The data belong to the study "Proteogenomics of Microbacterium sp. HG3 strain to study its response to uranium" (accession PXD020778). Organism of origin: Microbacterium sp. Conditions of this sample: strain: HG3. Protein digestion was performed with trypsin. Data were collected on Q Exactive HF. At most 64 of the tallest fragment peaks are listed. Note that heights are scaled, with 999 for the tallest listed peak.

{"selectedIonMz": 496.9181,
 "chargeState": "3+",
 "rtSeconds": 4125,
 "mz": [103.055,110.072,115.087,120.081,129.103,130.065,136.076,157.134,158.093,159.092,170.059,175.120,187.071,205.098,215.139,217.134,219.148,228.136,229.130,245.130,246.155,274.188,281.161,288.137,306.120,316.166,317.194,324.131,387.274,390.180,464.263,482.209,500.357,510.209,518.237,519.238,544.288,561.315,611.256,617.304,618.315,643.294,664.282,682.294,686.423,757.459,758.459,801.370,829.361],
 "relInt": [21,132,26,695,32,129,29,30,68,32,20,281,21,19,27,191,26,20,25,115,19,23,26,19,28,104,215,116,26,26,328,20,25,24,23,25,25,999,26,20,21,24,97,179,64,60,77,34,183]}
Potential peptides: {"GEHWTAFVPFAAR": "99%"}
Modifications: none
Formula: C71H97N19O17
Calculated monoisotopic mass: 1487.7310 Da
Error: +1.0 ppm
Intensity explained: 83%
Cleavages seen: 11 of 12
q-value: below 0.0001
Observed mass: 1487.732 Da
Labelled peaks: 110.072 = H immonium, 120.081 = F immonium, 158.093 = y1-NH3, 159.092 = W immonium, 175.120 = y1, 187.071 = b2, 217.134 = internal PF-CO, 229.130 = y2-NH3, 245.130 = internal PF, 246.155 = y2, 281.161 = y5++, 288.137 = internal WT, 306.120 = b3-H2O, 316.166 = internal PFA, 317.194 = y3, 324.131 = b3, 464.263 = y4, 510.209 = b4, 544.288 = y5-NH3, 561.315 = y5, 611.256 = b5, 664.282 = b6-H2O, 682.294 = b6, 801.370 = a7, 829.361 = b7
Looks chimeric with: FGGQQVLAGEIIVR, 3+, precursor 496.28. Ions: 205.098 = b2, 274.188 = y2, 387.274 = y3, 390.180 = b4, 500.357 = y4, 518.237 = b5, 617.304 = b6, 686.423 = y6, 757.459 = y7